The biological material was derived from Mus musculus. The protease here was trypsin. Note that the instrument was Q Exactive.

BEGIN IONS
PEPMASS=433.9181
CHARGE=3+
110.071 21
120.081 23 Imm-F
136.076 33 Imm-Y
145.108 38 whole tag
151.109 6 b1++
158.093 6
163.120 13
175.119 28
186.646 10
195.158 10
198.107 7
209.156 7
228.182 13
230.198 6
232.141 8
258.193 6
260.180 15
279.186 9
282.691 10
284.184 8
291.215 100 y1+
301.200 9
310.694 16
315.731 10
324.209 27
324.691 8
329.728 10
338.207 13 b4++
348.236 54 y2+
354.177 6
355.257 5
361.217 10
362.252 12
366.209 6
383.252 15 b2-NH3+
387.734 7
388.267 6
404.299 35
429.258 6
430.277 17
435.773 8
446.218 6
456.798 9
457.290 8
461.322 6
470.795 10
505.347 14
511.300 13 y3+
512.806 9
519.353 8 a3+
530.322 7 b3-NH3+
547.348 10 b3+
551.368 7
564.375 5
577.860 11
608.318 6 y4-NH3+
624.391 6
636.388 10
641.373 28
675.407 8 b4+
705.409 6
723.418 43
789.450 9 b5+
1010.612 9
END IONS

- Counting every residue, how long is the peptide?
  Length: 8 residues.

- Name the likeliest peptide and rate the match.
  (+144.10)-RVFQNYGK(+144.10)
Confidence: near certain